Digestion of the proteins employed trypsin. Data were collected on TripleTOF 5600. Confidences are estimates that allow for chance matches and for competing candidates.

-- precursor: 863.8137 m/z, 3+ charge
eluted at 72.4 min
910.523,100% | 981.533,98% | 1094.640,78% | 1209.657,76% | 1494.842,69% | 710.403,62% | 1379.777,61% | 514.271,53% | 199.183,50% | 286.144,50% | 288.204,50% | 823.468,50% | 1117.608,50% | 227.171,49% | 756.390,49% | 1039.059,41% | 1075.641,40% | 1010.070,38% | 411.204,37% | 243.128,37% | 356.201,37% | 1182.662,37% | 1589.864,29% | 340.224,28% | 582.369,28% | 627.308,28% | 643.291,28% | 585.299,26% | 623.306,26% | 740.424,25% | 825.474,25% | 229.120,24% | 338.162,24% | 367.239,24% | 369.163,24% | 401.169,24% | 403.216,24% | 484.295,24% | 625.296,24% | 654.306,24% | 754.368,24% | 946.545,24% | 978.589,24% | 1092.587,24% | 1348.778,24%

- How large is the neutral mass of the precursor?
  2588.419 Da, the result of (m/z minus 1.00728) times 3.

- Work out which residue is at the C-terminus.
  R, that is, arginine.

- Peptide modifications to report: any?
  The answer is no.

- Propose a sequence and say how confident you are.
  ILESAGGQIIIDGIDIASIGLHDLR
Chance of being right: 99%

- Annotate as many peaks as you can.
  {"a2": 199.18, "b2": 227.17, "int(ID)": 229.12, "y2": 288.20, "int(DGID)": 401.17, "y6": 710.40, "b8": 756.39, "y7": 823.47, "y8": 910.52, "y9": 981.53, "y19 2+": 1010.07, "y10": 1094.64, "y22 2+": 1117.61, "y11": 1209.66, "y13": 1379.78, "y15-H2O": 1589.86}

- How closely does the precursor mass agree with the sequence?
  Calculated m/z: 863.8131; error: +0.7 ppm.